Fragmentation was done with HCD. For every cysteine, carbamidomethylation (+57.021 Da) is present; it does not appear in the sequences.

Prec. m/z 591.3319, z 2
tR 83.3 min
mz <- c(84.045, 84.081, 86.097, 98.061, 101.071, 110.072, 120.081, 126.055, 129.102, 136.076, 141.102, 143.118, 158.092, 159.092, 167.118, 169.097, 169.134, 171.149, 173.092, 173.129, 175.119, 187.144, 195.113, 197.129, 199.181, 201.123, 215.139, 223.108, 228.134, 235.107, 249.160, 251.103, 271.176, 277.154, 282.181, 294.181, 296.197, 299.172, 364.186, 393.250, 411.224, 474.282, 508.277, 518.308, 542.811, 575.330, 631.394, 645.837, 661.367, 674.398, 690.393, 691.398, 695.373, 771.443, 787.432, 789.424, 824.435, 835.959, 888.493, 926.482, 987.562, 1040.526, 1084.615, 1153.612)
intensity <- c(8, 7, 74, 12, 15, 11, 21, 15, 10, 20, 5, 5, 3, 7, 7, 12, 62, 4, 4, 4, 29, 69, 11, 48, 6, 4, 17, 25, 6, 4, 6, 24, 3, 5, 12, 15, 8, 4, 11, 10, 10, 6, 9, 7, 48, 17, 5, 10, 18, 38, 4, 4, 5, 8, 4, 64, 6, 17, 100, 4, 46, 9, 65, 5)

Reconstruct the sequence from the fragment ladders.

Taking the precursor at m/z 591.3319 with its charge of 2+, we get a neutral mass of 1180.649 Da.

In the y series, reading runs from the C-terminus and begins at water plus a proton (19.018):
y1 175.119: +156.101 = R
y3 474.282: +299.163 = a gap that fits L/I + W (order open)
y4 575.330: +101.048 = T
y5 674.398: +99.068 = V
y6 789.424: +115.026 = tentatively D
y7 888.493: +99.069 = V
y8 987.562: +99.069 = V
y9 1084.615: +97.053 = P
Step from the final y ion to the whole peptide (MH+): 97.04 = P

Here is the b series, read from the N-terminus and starting from a proton (1.007):
b2 195.113: +194.106 = tentatively P + P
b3 294.181: +99.068 = V
b4 393.250: +99.069 = V
b5 508.277: +115.027 = tentatively D

So far the sequence reads PPVV[115.027]VT[299.163]R, with masses in place of the unread parts.

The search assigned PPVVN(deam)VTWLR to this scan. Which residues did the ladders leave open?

Gap 115.027 -> N(deam) (115.027)
Gap 299.163 -> WL (299.163)
Total: 1180.660 Da calculated, 1180.649 Da from the precursor.

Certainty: 90%
Annotated peaks: 86.097 is Imm-L/I, 158.092 is y(1)-NH3, 159.092 is Imm-W, 167.118 is a(2), 169.134 is internal PV-CO, 173.129 is internal VT-CO, 175.119 is y(1), 195.113 is b(2), 197.129 is internal PV, 201.123 is internal VT, 271.176 is y(2)-NH3, 294.181 is b(3), 296.197 is internal PVV, 393.250 is b(4), 411.224 is internal PVVN(deam), 474.282 is y(3), 508.277 is b(5), 542.811 is y(9)++, 575.330 is y(4), 674.398 is y(5), 789.424 is y(6), 888.493 is y(7), 987.562 is y(8), 1084.615 is y(9)